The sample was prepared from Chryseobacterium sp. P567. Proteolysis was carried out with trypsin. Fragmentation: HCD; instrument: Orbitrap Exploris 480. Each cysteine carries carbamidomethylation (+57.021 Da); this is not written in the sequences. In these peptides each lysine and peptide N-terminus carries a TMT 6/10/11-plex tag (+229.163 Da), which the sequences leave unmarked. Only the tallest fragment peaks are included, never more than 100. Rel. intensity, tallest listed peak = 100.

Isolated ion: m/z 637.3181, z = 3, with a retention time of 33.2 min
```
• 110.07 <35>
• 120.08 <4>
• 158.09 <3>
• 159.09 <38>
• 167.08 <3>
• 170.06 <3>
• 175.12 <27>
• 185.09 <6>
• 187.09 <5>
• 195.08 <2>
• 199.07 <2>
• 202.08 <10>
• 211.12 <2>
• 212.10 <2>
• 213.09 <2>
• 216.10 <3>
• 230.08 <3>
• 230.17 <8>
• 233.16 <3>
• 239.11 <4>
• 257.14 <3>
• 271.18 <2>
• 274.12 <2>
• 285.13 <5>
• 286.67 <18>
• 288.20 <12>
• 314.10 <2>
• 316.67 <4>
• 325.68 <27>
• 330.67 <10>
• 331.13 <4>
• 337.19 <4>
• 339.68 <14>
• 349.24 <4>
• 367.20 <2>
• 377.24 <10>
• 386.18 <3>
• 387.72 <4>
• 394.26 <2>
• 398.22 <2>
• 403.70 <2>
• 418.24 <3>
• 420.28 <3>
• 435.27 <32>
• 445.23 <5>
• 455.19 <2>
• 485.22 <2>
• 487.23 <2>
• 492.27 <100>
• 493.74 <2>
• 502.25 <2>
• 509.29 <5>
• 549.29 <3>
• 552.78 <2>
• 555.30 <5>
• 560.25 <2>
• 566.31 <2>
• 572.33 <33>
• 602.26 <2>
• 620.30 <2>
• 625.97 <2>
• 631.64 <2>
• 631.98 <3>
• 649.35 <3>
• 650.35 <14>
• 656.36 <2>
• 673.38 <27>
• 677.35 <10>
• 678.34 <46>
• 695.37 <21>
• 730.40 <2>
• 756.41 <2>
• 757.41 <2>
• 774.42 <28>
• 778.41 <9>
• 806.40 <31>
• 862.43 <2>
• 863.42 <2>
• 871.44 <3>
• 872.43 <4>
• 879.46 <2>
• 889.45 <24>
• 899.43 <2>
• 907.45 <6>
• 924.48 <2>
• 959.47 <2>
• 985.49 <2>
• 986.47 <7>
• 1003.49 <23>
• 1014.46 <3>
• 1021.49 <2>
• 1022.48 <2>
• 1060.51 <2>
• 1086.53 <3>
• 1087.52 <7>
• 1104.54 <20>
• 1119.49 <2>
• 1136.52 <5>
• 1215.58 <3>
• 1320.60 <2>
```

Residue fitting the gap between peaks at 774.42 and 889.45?
A residue mass of 115.03, that of aspartate (D), matches the observed gap of 115.03.

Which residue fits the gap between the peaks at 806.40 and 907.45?
Taking the difference yields 101.05, in agreement with threonine (T), residue mass 101.05.

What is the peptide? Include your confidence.
FDWQTNDTTHFIR
P(correct): 0.99

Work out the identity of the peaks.
110.07 immonium H, 120.08 immonium F, 158.09 y1-NH3, 159.09 immonium W, 175.12 y1, 211.12 int TH-CO, 216.10 int TN, 230.08 int ND, 230.17 intact tag, 239.11 int TH, 257.14 int HF-CO, 271.18 y2-NH3, 285.13 int HF, 286.67 y4 2+, 288.20 y2, 331.13 int TND, 337.19 y5 2+, 349.24 a1, 377.24 b1, 386.18 int THF, 387.72 y6 2+, 398.22 int HFI, 418.24 y3-NH3, 435.27 y3, 445.23 y7 2+, 455.19 int DTTH, 487.23 int TTHF, 492.27 b2, 493.74 y8-NH3 2+, 502.25 y8 2+, 552.78 y9 2+, 555.30 y4-NH3, 572.33 y4, 631.64 parent-NH3 3+, 631.98 parent-NH3 3+ isotope, 650.35 a3, 656.36 y5-NH3, 673.38 y5, 678.34 b3, 756.41 y6-H2O, 757.41 y6-NH3, 774.42 y6, 778.41 a4, 806.40 b4, 871.44 y7-H2O, 872.43 y7-NH3, 879.46 a5, 889.45 y7, 907.45 b5, 985.49 y8-H2O, 986.47 y8-NH3, 1003.49 y8, 1021.49 b6, 1086.53 y9-H2O, 1087.52 y9-NH3, 1104.54 y9, 1119.49 b7-NH3, 1136.52 b7, 1215.58 y10-NH3, 1320.60 b9-H2O